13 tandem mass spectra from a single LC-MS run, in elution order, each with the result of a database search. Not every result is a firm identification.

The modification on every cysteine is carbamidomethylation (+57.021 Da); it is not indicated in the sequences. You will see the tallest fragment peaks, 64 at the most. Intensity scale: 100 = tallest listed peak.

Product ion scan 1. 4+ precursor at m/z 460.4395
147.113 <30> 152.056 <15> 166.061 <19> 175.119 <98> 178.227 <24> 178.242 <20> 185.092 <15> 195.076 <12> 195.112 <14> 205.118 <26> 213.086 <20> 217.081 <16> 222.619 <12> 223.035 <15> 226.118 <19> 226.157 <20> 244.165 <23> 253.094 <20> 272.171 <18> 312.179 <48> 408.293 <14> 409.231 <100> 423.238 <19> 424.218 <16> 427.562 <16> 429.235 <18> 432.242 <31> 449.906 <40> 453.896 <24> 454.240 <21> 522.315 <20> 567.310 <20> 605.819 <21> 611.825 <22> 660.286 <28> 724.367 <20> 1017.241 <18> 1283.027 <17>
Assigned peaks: 175.119 = y1 +R; 312.179 = y2 +H; 409.231 = y3 +P; 205.118 = y3++; 522.315 = y4 +L; 724.367 = y6 +SD
Likeliest peptide: GS[+79.9663]SDGRGSDSESDLPHR
Assignment confidence: 20%
Alternative assignments: GSSDGRGSDS[+79.9663]ESDLPHR (20%); GSSDGRGS[+79.9663]DSESDLPHR (20%); GSS[+79.9663]DGRGSDSESDLPHR (20%)
Species: Mus musculus

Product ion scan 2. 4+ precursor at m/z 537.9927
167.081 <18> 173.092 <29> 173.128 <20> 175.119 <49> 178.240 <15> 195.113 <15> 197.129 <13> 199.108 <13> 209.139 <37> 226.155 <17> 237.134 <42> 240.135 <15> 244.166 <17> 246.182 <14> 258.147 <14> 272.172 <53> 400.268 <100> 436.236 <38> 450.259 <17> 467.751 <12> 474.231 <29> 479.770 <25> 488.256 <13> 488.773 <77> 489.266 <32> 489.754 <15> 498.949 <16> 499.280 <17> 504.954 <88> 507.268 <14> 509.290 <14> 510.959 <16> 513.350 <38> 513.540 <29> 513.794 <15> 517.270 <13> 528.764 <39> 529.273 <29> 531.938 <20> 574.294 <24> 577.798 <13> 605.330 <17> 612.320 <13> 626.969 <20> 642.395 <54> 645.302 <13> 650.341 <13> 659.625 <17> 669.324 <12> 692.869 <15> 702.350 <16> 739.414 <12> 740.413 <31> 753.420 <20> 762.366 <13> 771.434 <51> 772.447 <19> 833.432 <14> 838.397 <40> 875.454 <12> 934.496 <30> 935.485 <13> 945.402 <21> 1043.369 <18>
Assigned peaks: 175.119 = y1 +R; 400.268 = y3 +PK; 513.350 = y4 +I; 642.395 = y5 +E; 771.434 = y6 +E; 934.496 = y7 +Y; 467.751 = y7++; 659.625 = y16+++; 173.092 = b2 +TA; 753.420 = y6-H2O; 474.231 = int(ETRS)
Likeliest peptide: TAS[+79.9663]ETRSEGSEYEEIPKR
Assignment confidence: 30%
Alternative assignments: TASETRS[+79.9663]EGSEYEEIPKR (25%); TASETRSEGS[+79.9663]EYEEIPKR (20%); TASET[+79.9663]RSEGSEYEEIPKR (15%)
Species: Mus musculus

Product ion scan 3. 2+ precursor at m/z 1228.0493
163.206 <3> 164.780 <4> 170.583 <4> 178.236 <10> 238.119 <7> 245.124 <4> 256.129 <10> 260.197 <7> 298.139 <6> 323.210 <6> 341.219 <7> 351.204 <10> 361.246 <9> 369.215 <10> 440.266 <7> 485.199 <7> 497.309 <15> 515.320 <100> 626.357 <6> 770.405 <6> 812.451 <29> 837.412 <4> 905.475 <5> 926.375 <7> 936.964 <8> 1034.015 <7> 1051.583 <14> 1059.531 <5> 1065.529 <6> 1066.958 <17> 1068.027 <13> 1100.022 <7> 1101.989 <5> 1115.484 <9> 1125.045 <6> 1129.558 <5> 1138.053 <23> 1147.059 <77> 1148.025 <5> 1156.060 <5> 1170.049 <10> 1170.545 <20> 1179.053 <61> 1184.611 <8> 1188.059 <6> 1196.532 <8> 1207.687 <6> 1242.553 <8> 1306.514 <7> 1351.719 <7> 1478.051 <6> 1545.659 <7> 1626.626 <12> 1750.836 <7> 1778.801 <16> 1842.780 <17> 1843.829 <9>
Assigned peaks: 260.197 = y2 +LK; 361.246 = y3 +T; 515.320 = y5 +PG; 812.451 = y8 +PAE; 1051.583 = y11 +PAA; 1207.687 = y12 +R; 936.964 = y19++; 497.309 = y5-H2O; 626.357 = y6-H2O; 1100.022 = y22-H3PO4++; 485.199 = b5-H3PO4; 1545.659 = b16-H3PO4; 1626.626 = b16-NH3; 1842.780 = b19-H3PO4; 1179.053 = precursor-H3PO4++; 238.119 = int(PGT-H2O); 256.129 = int(PGT); 298.139 = int(PAE); 369.215 = int(PGTL)
Likeliest peptide: TGS[+79.9663]QEGTSM[+15.9949]EGSRPAAPAEPGTLK
Assignment confidence: 55%
Alternative assignments: T[+79.9663]GSQEGTSM[+15.9949]EGSRPAAPAEPGTLK (25%)
Species: Mus musculus

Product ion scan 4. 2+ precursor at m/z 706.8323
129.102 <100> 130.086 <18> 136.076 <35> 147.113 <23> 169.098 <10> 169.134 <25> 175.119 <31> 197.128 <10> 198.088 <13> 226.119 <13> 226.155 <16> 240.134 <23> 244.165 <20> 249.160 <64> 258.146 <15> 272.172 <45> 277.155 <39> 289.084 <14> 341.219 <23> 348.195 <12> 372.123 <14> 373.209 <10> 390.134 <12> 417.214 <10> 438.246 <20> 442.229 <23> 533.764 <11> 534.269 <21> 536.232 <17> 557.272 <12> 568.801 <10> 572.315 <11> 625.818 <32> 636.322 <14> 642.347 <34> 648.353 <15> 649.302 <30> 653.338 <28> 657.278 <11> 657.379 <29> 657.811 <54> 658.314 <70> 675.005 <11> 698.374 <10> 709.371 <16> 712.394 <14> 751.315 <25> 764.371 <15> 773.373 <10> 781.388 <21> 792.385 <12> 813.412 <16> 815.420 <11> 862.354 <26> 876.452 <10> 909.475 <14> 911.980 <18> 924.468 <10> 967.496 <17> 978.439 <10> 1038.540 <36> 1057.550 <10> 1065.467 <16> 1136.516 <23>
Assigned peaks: 175.119 = y1 +R; 272.172 = y2 +P; 536.232 = y4 +PS[+79.9663]; 751.315 = y7 +GSA; 978.439 = y9 +VQ; 1065.467 = y10 +S; 1136.516 = y11 +A; 277.155 = b2 +YI; 348.195 = b3 +A; 438.246 = y4-H3PO4; 653.338 = y7-H3PO4; 781.388 = y8-H3PO4; 862.354 = y8-NH3; 967.496 = y10-H3PO4; 1038.540 = y11-H3PO4; 417.214 = b4-H2O; 249.160 = a2; 240.134 = int(ASV-H2O); 258.146 = int(ASV); 136.076 = imm(Y)
Likeliest peptide: YIASVQGSAPS[+79.9663]PR
Assignment confidence: 99%
Alternative assignments: n/a
Calculated monoisotopic mass: 1411.6497 Da
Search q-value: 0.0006
Species: Mus musculus

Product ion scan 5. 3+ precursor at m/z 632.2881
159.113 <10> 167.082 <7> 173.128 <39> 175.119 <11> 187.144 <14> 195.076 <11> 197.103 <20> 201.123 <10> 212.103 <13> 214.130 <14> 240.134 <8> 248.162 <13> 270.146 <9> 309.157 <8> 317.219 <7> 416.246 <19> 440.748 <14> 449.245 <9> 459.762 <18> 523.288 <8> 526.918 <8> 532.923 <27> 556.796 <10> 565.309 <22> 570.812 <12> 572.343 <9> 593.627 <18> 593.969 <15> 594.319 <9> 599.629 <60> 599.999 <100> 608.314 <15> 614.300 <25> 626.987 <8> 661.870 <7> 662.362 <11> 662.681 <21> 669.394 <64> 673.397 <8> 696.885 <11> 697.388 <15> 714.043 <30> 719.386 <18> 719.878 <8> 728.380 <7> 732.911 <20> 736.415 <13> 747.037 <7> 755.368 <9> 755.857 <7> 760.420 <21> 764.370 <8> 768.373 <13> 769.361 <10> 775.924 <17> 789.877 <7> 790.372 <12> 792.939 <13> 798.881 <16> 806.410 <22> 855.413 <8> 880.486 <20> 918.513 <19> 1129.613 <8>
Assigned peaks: 317.219 = y3 +GLK; 159.113 = y3++; 673.397 = y7; 760.420 = y8 +S; 449.245 = y9++ +H; 764.370 = y14++; 201.123 = b2 +SL; 755.368 = y14-H2O++; 755.857 = y14-NH3++; 798.881 = y15-H3PO4++; 855.413 = y16-H3PO4++; 270.146 = b3-H3PO4; 173.128 = a2; 599.629 = precursor-H3PO4+++
Likeliest peptide: SLS[+79.9663]EEKEDHSDGLAGLK
Assignment confidence: 90%
Alternative assignments: n/a
Calculated monoisotopic mass: 1893.8357 Da
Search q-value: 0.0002
Species: Mus musculus

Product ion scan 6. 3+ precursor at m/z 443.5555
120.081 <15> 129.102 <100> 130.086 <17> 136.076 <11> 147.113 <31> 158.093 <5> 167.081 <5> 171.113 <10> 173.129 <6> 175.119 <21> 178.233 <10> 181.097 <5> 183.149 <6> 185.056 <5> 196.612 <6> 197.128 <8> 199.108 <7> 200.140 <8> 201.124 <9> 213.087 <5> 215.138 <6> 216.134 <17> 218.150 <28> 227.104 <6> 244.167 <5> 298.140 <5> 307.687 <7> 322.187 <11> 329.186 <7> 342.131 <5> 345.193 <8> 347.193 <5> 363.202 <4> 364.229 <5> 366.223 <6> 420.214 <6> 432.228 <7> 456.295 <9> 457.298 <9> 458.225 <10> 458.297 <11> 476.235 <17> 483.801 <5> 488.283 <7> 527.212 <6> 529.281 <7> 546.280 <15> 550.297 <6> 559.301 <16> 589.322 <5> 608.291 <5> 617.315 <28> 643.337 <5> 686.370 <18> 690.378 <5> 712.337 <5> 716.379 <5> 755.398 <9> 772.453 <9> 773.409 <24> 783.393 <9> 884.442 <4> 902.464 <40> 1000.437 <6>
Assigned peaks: 147.113 = y1 +K; 218.150 = y2 +A; 347.193 = y3 +E; 476.235 = y4 +E; 589.322 = y5 +I; 686.370 = y6 +P; 1000.437 = y8 +FS[+79.9663]; 608.291 = y10++ +SK; 201.124 = b2 +IS; 129.102 = y1-H2O; 130.086 = y1-NH3; 200.140 = y2-H2O; 329.186 = y3-H2O; 458.225 = y4-H2O; 755.398 = y7-H3PO4; 902.464 = y8-H3PO4; 559.301 = y10-H3PO4++; 173.129 = a2; 345.193 = int(SKF-H2O); 363.202 = int(SKF); 120.081 = imm(F)
Likeliest peptide: ISKFS[+79.9663]PIEEAK
Assignment confidence: 98%
Alternative assignments: n/a
Calculated monoisotopic mass: 1327.6425 Da
Species: Mus musculus

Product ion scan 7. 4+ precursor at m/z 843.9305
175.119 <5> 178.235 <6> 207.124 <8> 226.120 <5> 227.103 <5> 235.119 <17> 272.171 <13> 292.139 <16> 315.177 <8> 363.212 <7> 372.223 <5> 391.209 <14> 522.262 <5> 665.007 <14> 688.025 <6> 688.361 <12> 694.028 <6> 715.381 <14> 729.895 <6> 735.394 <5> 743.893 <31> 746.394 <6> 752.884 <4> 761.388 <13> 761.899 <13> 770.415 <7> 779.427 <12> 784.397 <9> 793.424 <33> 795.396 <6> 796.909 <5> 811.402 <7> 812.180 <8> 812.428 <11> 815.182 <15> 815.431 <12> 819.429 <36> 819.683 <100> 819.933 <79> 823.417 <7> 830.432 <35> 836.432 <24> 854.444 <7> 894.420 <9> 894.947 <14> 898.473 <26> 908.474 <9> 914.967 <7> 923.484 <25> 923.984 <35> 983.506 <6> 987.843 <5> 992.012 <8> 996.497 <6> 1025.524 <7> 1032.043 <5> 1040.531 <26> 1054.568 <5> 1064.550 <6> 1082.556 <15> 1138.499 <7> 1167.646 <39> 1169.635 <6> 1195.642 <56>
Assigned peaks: 175.119 = y1 +R; 272.171 = y2 +P; 894.420 = y18++; 315.177 = b3 +ASR; 770.415 = b8; 898.473 = b9 +Q; 1082.556 = b11 +PS; 1195.642 = b12 +L; 715.381 = b14++ +PH; 743.893 = b15++ +G; 793.424 = b16++ +V; 784.397 = y8-H3PO4; 761.388 = y16-H3PO4++; 796.909 = y17-H3PO4++; 923.484 = y20-H3PO4++; 992.012 = y21-H3PO4++; 1040.531 = y22-H3PO4++; 1064.550 = b11-H2O; 1054.568 = a11; 1167.646 = a12; 819.429 = precursor-H3PO4++++; 292.139 = int(PHG); 391.209 = int(PHGV); 819.683 = precursor-H3PO4++++ isotope; 819.933 = precursor-H3PO4++++ 2nd isotope; 923.984 = y20-H3PO4++ isotope
Likeliest peptide: ASRPLSASQPSLPHGVPAPSPAASARPASSST[+79.9663]PR
Assignment confidence: 35%
Alternative assignments: ASRPLSASQPSLPHGVPAPSPAASARPASSS[+79.9663]TPR (15%); ASRPLSASQPSLPHGVPAPSPAASARPASS[+79.9663]STPR (15%); ASRPLSASQPSLPHGVPAPSPAASARPAS[+79.9663]SSTPR (10%)

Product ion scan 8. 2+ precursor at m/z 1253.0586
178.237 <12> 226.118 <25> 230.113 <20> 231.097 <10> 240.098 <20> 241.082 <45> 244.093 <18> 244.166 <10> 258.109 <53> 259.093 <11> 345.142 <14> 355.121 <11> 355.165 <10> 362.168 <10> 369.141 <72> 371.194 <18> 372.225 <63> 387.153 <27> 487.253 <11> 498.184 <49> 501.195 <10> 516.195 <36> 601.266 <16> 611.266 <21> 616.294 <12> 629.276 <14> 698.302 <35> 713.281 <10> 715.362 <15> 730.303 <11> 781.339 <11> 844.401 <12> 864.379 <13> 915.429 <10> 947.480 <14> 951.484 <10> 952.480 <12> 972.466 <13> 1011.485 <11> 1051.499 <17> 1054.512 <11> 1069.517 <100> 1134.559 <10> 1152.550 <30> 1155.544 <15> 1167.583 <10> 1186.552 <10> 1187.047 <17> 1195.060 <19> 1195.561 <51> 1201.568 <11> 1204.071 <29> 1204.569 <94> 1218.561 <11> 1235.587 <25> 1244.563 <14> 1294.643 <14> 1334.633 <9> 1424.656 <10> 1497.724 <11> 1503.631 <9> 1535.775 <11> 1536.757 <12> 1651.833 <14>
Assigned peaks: 259.093 = b2 +EE; 387.153 = b3 +Q; 516.195 = b4 +E; 629.276 = b5 +L; 1051.499 = y9-H3PO4; 1294.643 = y11-H3PO4; 1503.631 = y12-NH3; 1535.775 = y13-H3PO4; 241.082 = b2-H2O; 369.141 = b3-H2O; 498.184 = b4-H2O; 611.266 = b5-H2O; 231.097 = a2; 1204.071 = precursor-H3PO4++; 1244.563 = precursor-NH3++; 371.194 = int(QEL)
Likeliest peptide: EEQELQDIQSRS[+79.9663]KEQLNSYT
Assignment confidence: 35%
Alternative assignments: EEQELQDIQS[+79.9663]RSKEQLNSYT (30%); EEQELQDIQSRSKEQLNS[+79.9663]YT (25%)
Species: Mus musculus

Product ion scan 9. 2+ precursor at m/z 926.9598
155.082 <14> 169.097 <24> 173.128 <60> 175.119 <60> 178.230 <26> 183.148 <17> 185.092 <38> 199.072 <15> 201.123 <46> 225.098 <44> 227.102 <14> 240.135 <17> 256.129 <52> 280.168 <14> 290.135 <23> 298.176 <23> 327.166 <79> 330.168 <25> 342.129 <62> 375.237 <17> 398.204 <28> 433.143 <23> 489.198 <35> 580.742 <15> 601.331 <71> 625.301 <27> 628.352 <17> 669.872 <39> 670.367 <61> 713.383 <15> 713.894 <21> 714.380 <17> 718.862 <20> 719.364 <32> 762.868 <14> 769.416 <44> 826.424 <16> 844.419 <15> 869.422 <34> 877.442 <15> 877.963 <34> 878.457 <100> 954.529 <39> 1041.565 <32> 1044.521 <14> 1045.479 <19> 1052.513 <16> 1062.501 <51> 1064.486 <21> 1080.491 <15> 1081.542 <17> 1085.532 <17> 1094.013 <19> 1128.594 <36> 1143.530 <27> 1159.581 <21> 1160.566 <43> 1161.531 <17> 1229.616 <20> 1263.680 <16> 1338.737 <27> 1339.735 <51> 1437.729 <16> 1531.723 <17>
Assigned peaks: 175.119 = y1 +R; 375.237 = y3 +SI; 601.331 = y5 +PE; 1052.513 = y9; 718.862 = y13++; 201.123 = b2 +SL; 330.168 = b3 +E; 714.380 = b7; 769.416 = y7-H3PO4; 954.529 = y9-H3PO4; 1041.565 = y10-H3PO4; 1128.594 = y11-H3PO4; 1338.737 = y13-H3PO4; 669.872 = y13-H3PO4++; 713.383 = y14-H3PO4++; 173.128 = a2; 877.963 = precursor-H3PO4++; 280.168 = int(SPL-H2O); 298.176 = int(SPL); 670.367 = y13-H3PO4++ isotope; 719.364 = y13++ isotope
Likeliest peptide: SLESPLSSGKVS[+79.9663]PESIR
Assignment confidence: 99%
Alternative assignments: n/a
Calculated monoisotopic mass: 1851.8979 Da
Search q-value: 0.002
Species: Mus musculus

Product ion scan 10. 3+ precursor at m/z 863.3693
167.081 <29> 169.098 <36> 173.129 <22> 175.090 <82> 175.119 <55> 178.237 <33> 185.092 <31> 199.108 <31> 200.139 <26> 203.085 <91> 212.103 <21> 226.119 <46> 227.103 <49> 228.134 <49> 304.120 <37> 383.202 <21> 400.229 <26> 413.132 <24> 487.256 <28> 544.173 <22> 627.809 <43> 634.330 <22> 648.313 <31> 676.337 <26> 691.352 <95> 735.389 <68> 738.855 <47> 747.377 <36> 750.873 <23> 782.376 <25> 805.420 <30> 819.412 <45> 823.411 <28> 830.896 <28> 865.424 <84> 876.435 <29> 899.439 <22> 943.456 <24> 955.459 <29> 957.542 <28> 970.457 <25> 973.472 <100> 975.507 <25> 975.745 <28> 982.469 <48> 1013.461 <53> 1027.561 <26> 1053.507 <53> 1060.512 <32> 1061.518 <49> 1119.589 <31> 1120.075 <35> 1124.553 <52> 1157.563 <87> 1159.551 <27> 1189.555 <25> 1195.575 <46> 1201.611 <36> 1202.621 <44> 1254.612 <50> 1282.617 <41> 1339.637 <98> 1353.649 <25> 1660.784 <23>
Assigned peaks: 175.119 = y1 +R; 648.313 = y5; 747.377 = y6 +V; 876.435 = y7 +E; 973.472 = y8 +P; 1060.512 = y9 +S; 1157.563 = y10 +P; 1254.612 = y11 +P; 627.809 = y11++; 676.337 = y12++ +P; 955.459 = y8-H2O
Likeliest peptide: ECS[+79.9663]LS[+79.9663]PKSTSPPPSPEVWAESR
Assignment confidence: 30%
Alternative assignments: ECSLS[+79.9663]PKSTS[+79.9663]PPPSPEVWAESR (25%); ECSLS[+79.9663]PKS[+79.9663]TSPPPSPEVWAESR (10%); ECS[+79.9663]LSPKSTS[+79.9663]PPPSPEVWAESR (10%)

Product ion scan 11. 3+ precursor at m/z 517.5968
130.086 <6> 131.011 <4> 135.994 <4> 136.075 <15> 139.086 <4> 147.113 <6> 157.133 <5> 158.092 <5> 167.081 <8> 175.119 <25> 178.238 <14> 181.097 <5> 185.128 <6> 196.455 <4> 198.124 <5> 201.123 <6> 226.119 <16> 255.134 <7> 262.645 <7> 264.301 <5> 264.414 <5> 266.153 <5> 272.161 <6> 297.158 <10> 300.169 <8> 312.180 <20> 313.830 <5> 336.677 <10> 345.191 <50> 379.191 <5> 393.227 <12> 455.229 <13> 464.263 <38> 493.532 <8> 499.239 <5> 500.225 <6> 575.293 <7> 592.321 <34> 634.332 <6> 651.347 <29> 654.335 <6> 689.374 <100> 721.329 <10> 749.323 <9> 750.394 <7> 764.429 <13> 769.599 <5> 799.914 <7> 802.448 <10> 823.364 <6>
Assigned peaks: 175.119 = y1 +R; 393.227 = y3 +FA; 464.263 = y4 +A; 592.321 = y5 +Q; 689.374 = y6 +P; 345.191 = y6++; 185.128 = b2 +LA; 272.161 = b3 +S; 749.323 = b7; 158.092 = y1-NH3; 575.293 = y5-NH3; 336.677 = y6-NH3++; 455.229 = b5-H3PO4; 651.347 = b7-H3PO4; 764.429 = b8-H3PO4; 157.133 = a2; 721.329 = a7; 198.124 = int(PQ-CO); 226.119 = int(PQ); 297.158 = int(PQA)
Likeliest peptide: LASNS[+79.9663]PVLPQAFAR
Assignment confidence: 95%
Alternative assignments: LAS[+79.9663]NSPVLPQAFAR (5%)
Calculated monoisotopic mass: 1549.7654 Da
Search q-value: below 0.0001
Species: Mus musculus

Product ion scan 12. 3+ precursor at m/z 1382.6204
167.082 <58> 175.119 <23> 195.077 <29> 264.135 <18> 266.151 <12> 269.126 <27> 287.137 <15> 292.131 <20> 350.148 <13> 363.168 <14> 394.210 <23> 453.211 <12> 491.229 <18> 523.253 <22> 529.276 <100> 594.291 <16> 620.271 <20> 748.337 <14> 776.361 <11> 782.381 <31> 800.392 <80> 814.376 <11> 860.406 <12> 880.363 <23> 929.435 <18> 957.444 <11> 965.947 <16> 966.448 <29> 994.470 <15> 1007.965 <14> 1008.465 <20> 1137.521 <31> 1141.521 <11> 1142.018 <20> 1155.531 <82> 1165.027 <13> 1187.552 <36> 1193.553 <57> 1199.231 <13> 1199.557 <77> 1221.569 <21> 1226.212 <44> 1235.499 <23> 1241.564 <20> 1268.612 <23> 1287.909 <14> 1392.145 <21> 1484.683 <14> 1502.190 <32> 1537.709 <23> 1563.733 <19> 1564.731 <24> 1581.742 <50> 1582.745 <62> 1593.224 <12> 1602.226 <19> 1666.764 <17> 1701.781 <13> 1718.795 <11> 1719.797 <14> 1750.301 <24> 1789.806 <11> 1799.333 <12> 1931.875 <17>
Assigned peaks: 175.119 = y1 +R; 529.276 = y4 +PQE; 800.392 = y7 +PSS; 929.435 = y8 +E; 1155.531 = y10 +PE; 1268.612 = y11 +L; 1484.683 = y13 +SE; 1581.742 = y14 +P; 1718.795 = y15 +H; 965.947 = y17++ +PD; 1141.521 = y20++ +SYT; 287.137 = b3 +ASQ; 782.381 = y7-H2O; 1137.521 = y10-H2O; 1563.733 = y14-H2O; 1564.731 = y14-NH3; 1701.781 = y15-NH3; 957.444 = y17-NH3++; 1007.965 = y18-NH3++; 1593.224 = y29-NH3++; 1789.806 = y33-NH3++; 269.126 = b3-H2O; 453.211 = b5-H3PO4; 266.151 = int(PPA); 292.131 = int(AGY); 350.148 = int(PDH); 394.210 = int(PPAQ); 523.253 = int(PPAQE); 594.291 = int(PPAQEA); 966.448 = y17++ isotope; 1008.465 = y18-NH3++ isotope; 1142.018 = y20++ isotope; 1582.745 = y14 isotope; 1719.797 = y15 isotope
Likeliest peptide: ASQPS[+79.9663]PPAQEAGYSTLAQSYTPDHPSELPEEPSSPQER
Assignment confidence: 30%
Alternative assignments: ASQPSPPAQEAGYS[+79.9663]TLAQSYTPDHPSELPEEPSSPQER (20%); ASQPSPPAQEAGYST[+79.9663]LAQSYTPDHPSELPEEPSSPQER (15%); ASQPSPPAQEAGY[+79.9663]STLAQSYTPDHPSELPEEPSSPQER (10%)

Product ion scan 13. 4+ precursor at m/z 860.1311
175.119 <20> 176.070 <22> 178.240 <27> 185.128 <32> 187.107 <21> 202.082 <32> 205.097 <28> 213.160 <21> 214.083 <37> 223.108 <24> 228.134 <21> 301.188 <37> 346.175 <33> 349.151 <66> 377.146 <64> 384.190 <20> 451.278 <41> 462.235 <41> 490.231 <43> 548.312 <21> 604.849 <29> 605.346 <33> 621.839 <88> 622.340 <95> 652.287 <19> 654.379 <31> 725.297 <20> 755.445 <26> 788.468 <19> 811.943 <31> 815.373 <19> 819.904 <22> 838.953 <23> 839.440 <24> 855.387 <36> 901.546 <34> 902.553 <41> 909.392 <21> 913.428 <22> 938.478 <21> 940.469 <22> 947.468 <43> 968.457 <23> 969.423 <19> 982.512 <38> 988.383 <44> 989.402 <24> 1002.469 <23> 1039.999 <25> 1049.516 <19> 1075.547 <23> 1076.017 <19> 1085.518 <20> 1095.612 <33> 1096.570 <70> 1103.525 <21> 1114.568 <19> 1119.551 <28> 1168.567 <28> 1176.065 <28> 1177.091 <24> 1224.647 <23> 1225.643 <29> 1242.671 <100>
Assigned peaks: 788.468 = y6; 901.546 = y7 +I; 451.278 = y7++; 301.188 = y7+++; 1242.671 = y10 +PED; 621.839 = y10++; 989.402 = b9; 1225.643 = y10-NH3; 1176.065 = y20-H3PO4++; 214.083 = b3-H3PO4; 377.146 = b4-H3PO4; 490.231 = b5-H3PO4; 622.340 = y10++ isotope
Likeliest peptide: S[+79.9663]GSYLNSSINSAWS[+79.9663]EHSLDPEDIRDELKK
Assignment confidence: 30%
Alternative assignments: S[+79.9663]GSYLNSSINSAWSEHS[+79.9663]LDPEDIRDELKK (20%); SGS[+79.9663]YLNSSINSAWS[+79.9663]EHSLDPEDIRDELKK (15%); SGS[+79.9663]YLNSSINSAWSEHS[+79.9663]LDPEDIRDELKK (5%)

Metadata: The sample material stems from Mus musculus. The sample: strain: C57; material: sensorimotor cortex homogenate; treatment: monomeric alpha-synuclein (control); time: 3 months post-injection; extract: phosphopeptide enrichment (PolyMAC). Proteins were proteolysed with trypsin. Fragmentation by HCD; spectra measured on Orbitrap Fusion Lumos.